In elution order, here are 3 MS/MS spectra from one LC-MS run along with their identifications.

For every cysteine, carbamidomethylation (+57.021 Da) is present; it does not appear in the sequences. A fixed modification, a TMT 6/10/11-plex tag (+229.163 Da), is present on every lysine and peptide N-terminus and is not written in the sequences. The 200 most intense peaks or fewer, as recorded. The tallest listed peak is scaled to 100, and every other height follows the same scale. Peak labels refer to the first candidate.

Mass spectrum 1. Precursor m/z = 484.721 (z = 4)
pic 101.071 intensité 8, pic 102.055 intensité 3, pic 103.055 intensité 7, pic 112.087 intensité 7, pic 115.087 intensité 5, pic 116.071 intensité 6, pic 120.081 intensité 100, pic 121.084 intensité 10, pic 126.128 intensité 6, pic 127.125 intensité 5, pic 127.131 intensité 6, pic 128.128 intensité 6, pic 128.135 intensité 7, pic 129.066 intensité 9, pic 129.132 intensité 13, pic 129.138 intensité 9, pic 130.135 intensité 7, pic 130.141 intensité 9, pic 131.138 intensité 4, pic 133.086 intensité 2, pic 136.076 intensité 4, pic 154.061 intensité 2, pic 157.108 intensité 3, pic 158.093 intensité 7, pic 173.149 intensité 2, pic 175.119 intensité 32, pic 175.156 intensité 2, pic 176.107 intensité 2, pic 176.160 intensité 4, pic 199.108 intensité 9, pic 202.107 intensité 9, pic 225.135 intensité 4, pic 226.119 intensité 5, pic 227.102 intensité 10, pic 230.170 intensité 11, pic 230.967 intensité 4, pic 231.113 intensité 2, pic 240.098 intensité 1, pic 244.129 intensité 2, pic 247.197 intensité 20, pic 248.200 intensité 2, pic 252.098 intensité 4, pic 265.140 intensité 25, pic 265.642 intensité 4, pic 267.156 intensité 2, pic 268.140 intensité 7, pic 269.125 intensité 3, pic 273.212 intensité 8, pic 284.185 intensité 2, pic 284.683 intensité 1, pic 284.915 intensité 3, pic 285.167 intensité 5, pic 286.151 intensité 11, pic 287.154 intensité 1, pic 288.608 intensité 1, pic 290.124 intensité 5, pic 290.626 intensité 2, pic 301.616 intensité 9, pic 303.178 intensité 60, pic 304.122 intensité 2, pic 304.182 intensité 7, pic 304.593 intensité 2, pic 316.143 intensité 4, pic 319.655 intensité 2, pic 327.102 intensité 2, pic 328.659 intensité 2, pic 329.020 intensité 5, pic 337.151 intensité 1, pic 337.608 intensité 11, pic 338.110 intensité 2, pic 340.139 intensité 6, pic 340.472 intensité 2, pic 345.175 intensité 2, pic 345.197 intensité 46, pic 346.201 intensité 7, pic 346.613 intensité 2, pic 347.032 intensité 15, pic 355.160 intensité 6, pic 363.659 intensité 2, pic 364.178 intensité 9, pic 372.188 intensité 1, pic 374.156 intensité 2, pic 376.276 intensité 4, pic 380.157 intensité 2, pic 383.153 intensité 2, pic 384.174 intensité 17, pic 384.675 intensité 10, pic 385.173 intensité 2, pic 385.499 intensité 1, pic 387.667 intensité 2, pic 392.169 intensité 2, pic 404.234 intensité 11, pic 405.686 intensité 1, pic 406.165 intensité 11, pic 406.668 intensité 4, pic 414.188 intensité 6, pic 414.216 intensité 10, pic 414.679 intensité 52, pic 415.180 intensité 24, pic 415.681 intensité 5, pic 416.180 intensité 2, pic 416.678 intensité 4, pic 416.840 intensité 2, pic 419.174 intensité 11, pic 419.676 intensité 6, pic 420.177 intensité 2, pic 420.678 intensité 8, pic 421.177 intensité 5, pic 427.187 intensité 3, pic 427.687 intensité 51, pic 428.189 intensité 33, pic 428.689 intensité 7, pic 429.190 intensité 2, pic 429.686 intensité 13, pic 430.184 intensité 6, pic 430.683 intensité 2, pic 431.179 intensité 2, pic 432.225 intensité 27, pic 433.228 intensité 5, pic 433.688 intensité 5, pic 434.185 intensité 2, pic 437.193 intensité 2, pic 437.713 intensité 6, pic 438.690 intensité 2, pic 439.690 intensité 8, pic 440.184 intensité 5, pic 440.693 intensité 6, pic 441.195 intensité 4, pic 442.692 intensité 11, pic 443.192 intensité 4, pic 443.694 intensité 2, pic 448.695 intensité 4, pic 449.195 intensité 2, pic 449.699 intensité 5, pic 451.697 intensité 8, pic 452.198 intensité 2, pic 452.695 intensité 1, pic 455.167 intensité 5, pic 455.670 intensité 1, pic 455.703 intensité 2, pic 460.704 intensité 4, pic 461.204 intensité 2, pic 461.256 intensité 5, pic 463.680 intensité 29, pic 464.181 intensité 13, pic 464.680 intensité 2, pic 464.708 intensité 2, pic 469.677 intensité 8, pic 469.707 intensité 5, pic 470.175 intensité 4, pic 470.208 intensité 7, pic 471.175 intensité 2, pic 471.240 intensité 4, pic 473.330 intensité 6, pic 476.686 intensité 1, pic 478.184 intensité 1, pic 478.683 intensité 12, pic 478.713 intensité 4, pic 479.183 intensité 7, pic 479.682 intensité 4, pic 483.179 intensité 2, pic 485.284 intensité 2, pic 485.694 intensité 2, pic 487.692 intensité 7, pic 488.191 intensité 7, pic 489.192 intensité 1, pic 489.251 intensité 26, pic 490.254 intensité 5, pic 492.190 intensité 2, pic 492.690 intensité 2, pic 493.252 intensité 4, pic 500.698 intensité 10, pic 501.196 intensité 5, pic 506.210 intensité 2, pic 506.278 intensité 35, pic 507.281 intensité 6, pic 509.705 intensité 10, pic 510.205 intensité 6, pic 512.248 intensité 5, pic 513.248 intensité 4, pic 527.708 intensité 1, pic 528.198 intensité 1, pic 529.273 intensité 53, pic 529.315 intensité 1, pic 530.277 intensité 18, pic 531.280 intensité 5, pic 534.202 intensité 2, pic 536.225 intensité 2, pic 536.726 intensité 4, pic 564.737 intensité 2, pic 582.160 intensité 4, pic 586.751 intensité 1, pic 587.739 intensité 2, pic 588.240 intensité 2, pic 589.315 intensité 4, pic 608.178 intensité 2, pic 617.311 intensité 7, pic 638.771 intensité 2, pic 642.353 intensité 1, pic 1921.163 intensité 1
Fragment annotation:
175.119	y1
303.178	y2
529.273	y4
265.140	y4++
642.353	y5
478.713	y7++
536.225	y8++
586.751	y9++
345.197	b1
432.225	b2
489.251	b3
617.311	b4
157.108	y1-H2O
158.093	y1-NH3
285.167	y2-H2O
286.151	y2-NH3
512.248	y4-NH3
469.707	y7-H2O++
527.708	y8-NH3++
414.216	b2-H2O
471.240	b3-H2O
404.234	a2
461.256	a3
589.315	a4
199.108	internal-PE-CO
227.102	internal-PE
337.151	internal-PEQ-H2O
355.160	internal-PEQ
101.071	imm(Q)
102.055	imm(E)
112.087	imm(R-NH3)
120.081	imm(F)
230.170	whole tag
126.128	reporter
127.125	reporter
127.131	reporter
128.128	reporter
128.135	reporter
129.132	reporter
129.138	reporter
130.135	reporter
130.141	reporter
131.138	reporter
121.084	imm(F) isotope
265.642	y4++ isotope
287.154	y2-NH3 isotope
304.182	y2 isotope
346.201	b1 isotope
433.228	b2 isotope
490.254	b3 isotope
530.277	y4 isotope
531.280	y4 2nd isotope
Peptide candidates:
1) DSGQFTDEFLPEQR with a calcium ion in place of two protons (+37.947 Da); the site is not settled: fairly high
Observed mass: 1934.855 Da

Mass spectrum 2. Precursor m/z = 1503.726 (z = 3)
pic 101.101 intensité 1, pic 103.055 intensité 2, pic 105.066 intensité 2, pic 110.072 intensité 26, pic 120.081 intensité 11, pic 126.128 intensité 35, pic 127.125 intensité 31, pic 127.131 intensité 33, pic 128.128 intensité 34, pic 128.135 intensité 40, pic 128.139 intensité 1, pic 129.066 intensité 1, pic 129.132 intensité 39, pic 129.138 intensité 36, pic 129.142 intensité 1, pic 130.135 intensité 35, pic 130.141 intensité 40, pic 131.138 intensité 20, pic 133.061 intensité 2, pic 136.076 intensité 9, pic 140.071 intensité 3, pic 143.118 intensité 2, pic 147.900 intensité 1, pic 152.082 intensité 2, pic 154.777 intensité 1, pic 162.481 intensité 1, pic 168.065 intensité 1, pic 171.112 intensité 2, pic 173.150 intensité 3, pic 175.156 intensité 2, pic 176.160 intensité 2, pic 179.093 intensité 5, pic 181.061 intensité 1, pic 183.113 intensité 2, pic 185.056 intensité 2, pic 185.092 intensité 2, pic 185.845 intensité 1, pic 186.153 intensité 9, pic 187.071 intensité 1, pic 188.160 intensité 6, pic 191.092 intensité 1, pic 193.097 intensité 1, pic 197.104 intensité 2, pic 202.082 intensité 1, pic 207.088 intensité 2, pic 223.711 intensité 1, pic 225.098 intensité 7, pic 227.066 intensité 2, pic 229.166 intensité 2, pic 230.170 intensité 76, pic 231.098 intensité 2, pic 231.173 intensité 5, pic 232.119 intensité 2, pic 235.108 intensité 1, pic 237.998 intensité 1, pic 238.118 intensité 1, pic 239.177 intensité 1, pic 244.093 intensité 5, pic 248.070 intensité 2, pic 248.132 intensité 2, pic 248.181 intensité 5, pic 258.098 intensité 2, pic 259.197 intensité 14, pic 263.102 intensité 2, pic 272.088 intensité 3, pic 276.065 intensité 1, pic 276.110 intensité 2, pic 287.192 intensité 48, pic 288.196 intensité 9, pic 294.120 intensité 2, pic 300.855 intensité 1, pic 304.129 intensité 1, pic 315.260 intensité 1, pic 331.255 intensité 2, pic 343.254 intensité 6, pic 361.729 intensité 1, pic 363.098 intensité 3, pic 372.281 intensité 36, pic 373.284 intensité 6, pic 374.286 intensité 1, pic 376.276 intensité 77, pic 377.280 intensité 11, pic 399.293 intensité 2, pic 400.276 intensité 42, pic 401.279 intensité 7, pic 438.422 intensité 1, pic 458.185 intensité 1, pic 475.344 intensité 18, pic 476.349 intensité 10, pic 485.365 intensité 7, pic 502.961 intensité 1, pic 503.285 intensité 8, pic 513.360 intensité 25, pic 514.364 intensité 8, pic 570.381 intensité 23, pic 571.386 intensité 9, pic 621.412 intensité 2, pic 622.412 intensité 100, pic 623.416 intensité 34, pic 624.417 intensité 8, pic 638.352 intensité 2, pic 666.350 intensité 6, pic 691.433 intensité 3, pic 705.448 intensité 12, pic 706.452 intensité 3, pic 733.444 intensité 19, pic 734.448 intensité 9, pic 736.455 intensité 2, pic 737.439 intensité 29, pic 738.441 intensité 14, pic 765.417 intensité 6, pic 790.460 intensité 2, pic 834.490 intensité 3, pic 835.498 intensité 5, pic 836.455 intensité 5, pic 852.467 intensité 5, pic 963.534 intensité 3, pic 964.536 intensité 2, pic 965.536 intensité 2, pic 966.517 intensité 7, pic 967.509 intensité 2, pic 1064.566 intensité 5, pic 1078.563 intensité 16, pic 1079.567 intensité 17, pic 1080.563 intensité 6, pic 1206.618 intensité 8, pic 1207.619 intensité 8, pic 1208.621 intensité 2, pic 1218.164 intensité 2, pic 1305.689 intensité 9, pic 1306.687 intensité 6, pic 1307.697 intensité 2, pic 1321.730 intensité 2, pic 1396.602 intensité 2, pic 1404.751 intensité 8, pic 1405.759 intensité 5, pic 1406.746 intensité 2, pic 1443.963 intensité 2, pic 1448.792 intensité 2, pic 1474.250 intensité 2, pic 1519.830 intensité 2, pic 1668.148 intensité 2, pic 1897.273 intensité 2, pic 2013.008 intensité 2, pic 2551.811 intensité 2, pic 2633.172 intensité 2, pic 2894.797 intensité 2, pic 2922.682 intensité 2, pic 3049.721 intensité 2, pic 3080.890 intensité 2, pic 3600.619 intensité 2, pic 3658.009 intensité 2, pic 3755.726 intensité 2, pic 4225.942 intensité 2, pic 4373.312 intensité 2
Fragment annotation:
376.276	y1
475.344	y2
622.412	y3
737.439	y4
852.467	y5
966.517	y6
1448.792	y12
1519.830	y13
287.192	b1
400.276	b2
513.360	b3
570.381	b4
733.444	b5
834.490	b6
963.534	b7
1078.563	b8
1206.618	b9
1305.689	b10
1404.751	b11
3755.726	b34-NH3
259.197	a1
372.281	a2
485.365	a3
705.448	a5
129.066	internal-AG
143.118	internal-LG-CO
171.112	internal-LG
187.071	internal-DA
197.104	internal-SH-CO
202.082	internal-NS
207.088	internal-SH-H2O
225.098	internal-SH
231.098	internal-TE
235.108	internal-DF-CO
244.093	internal-DQ
248.070	internal-SC
263.102	internal-DF
276.065	internal-CD
363.098	internal-SCD
458.185	internal-LNDN[Deamidated]
110.072	imm(H)
120.081	imm(F)
136.076	imm(Y)
230.170	whole tag
126.128	reporter
127.125	reporter
127.131	reporter
128.128	reporter
128.135	reporter
128.139	reporter
129.132	reporter
129.138	reporter
129.142	reporter
130.135	reporter
130.141	reporter
131.138	reporter
231.173	whole tag isotope
288.196	b1 isotope
373.284	a2 isotope
374.286	a2 2nd isotope
377.280	y1 isotope
401.279	b2 isotope
476.349	y2 isotope
514.364	b3 isotope
571.386	b4 isotope
623.416	y3 isotope
624.417	y3 2nd isotope
706.452	a5 isotope
734.448	b5 isotope
738.441	y4 isotope
964.536	b7 isotope
965.536	b7 2nd isotope
1079.567	b8 isotope
1080.563	b8 2nd isotope
1207.619	b9 isotope
1208.621	b9 2nd isotope
1306.687	b10 isotope
1307.697	b10 2nd isotope
1405.759	b11 isotope
Peptide candidates:
1) GILGYTEDQVVSCDFNSNSHSSTFDAGAGIALNDN[Deamidated]FVK: high
Observed mass: 4508.156 Da

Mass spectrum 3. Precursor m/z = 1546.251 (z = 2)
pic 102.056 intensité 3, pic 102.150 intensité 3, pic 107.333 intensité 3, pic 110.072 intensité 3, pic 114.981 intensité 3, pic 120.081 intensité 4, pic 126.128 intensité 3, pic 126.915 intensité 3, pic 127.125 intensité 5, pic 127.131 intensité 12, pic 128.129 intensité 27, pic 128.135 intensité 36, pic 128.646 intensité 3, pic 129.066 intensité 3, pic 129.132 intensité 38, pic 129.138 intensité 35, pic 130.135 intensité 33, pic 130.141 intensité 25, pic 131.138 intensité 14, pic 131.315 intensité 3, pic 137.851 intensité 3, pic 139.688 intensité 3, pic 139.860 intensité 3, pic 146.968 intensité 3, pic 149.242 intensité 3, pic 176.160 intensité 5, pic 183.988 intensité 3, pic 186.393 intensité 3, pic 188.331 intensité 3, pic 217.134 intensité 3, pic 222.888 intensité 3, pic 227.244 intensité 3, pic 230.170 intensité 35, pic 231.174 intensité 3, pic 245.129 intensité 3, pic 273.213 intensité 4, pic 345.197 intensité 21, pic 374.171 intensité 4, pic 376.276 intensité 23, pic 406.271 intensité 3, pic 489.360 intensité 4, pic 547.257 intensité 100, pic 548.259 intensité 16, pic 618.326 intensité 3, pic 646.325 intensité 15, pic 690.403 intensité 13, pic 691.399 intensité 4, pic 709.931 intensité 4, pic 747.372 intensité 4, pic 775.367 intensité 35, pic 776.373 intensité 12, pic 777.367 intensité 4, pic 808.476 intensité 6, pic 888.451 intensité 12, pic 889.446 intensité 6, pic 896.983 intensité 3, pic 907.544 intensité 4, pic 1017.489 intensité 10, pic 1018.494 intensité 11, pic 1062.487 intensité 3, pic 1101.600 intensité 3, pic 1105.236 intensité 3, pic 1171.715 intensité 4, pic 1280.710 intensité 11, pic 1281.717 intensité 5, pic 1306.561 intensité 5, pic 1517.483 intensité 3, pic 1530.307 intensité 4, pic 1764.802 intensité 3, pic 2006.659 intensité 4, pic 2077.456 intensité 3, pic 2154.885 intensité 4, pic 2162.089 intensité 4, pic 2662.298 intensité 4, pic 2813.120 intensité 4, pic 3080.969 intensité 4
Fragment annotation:
376.276	y1
489.360	y2
808.476	y4
907.544	y5
1280.710	y8
345.197	b1
547.257	b3
646.325	b4
775.367	b5
888.451	b6
1017.489	b7
1306.561	b9
690.403	y3-NH3
618.326	a4
747.372	a5
217.134	internal-PF-CO
245.129	internal-PF
374.171	internal-PFE
102.056	imm(E)
120.081	imm(F)
230.170	whole tag
126.128	reporter
127.125	reporter
127.131	reporter
128.129	reporter
128.135	reporter
129.132	reporter
129.138	reporter
130.135	reporter
130.141	reporter
131.138	reporter
231.174	whole tag isotope
548.259	b3 isotope
776.373	b5 isotope
889.446	b6 isotope
1018.494	b7 isotope
1281.717	y8 isotope
Peptide candidates:
1) DSDVELECEVM[Oxidation]GTTPFEVTW[Dioxidation]LK: fairly high
Organism: Mus musculus
Observed mass: 3090.487 Da

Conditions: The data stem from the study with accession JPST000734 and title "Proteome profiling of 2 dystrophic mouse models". Source species: Mus musculus. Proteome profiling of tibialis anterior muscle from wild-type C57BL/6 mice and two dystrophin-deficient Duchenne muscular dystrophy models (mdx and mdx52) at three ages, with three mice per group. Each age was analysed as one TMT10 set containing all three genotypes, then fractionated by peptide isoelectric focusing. Conditions of this sample: strain: C57BL/6 background; material: tibialis anterior muscle; health: mixed: healthy and Duchenne muscular dystrophy models; multiplexed genotypes: wild type, mdx, mdx52 (3 mice each); fraction: IEF fraction 06. Digestion: trypsin. For these measurements the instrument was Q Exactive and fragmentation was done by HCD.